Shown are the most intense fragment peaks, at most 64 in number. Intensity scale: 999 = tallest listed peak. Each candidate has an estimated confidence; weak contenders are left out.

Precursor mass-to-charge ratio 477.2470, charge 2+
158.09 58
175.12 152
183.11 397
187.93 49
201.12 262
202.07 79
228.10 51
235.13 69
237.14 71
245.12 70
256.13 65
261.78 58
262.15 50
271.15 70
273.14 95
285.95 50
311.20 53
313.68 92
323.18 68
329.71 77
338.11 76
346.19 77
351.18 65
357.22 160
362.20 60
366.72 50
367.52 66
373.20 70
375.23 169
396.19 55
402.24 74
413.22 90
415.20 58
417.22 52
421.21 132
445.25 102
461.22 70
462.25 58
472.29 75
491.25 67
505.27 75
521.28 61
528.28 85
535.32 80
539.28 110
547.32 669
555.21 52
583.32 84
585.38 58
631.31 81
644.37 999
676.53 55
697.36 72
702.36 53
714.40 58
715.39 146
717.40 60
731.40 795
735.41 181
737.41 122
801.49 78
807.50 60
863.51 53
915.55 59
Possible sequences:
1) AM(ox)AYVINR (fairly confident)
PTMs: oxidation on M2
Formula: C41H68N12O12S
Theoretical neutral mass: 952.4800 Da
Mass error: -0.6 ppm
Matched intensity: 7%
Bond coverage: 3 of 7
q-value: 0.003
Precursor neutral mass: 952.479 Da
Stretches of unproven order: A1-M2, A3-V5, I6-N7
Peak annotations: 158.09 y1-NH3; 175.12 y1; 402.24 y3; 445.25 prec-CH4SO 2+; 735.41 y6

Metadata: Origin (species): Halobacterium salinarum NRC-1. The sample: strain: NRC-1; material: cell envelope extract; extract: cell envelope proteins, tryptic digest. The digestion used trypsin. Note that the instrument was maXis.